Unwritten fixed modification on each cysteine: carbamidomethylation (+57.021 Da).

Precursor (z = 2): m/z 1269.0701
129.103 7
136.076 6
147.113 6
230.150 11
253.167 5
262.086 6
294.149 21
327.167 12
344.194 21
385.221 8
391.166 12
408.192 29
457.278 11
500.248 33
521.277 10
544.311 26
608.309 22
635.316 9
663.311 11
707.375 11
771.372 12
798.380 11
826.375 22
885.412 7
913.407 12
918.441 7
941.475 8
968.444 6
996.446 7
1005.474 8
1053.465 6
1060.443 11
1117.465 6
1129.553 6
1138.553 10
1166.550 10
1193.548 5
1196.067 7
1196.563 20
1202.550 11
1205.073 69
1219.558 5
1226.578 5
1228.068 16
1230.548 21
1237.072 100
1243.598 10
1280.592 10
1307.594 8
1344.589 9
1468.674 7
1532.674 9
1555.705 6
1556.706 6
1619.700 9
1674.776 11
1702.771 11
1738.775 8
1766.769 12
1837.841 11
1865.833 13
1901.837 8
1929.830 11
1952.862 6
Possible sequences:
* LRDDYYSM(ox)GINSTSFYSLNM(ox)K | 99%
PTMs: oxidation on M8 and oxidation on M20; Intensity explained: 79%; Bonds covered: 17 of 20; Residues whose order the peaks leave open: L1-D3, S12-T13
Peak identities:
129.103 7 y1-18
136.076 6 immonium Y
147.113 6 y1
230.150 11 y2-64
253.167 5 b2-17
262.086 6 ?
294.149 21 y2
327.167 12 ?
344.194 21 y3-64
385.221 8 b3
391.166 12 y3-17
408.192 29 y3
457.278 11 y4-64
500.248 33 b4
521.277 10 y4
544.311 26 y5-64
608.309 22 y5
635.316 9 a5
663.311 11 b5
707.375 11 y6-64
771.372 12 y6
798.380 11 a6
826.375 22 b6
885.412 7 a7
913.407 12 b7
918.441 7 y7
941.475 8 y8-64
968.444 6 ?
996.446 7 b8-64
1005.474 8 y8
1053.465 6 b9-64
1060.443 11 b8
1117.465 6 b9
1129.553 6 y10-64
1138.553 10 ?
1166.550 10 b10-64
1193.548 5 y10
1196.067 7 ?
1196.563 20 ?
1202.550 11 a10
1205.073 69 ?
1219.558 5 ?
1226.578 5 ?
1228.068 16 ?
1230.548 21 b10
1237.072 100 parent-64^2+
1243.598 10 y11-64
1280.592 10 b11-64
1307.594 8 y11
1344.589 9 b11
1468.674 7 b13-64
1532.674 9 b13
1555.705 6 b14-64
1556.706 6 b14-64 13C
1619.700 9 b14
1674.776 11 ?
1702.771 11 b15-64
1738.775 8 a15
1766.769 12 b15
1837.841 11 ?
1865.833 13 b16-64
1901.837 8 a16
1929.830 11 b16
1952.862 6 b17-64

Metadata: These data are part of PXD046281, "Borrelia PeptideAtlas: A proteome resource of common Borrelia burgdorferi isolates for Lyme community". This sample is of Borreliella burgdorferi origin. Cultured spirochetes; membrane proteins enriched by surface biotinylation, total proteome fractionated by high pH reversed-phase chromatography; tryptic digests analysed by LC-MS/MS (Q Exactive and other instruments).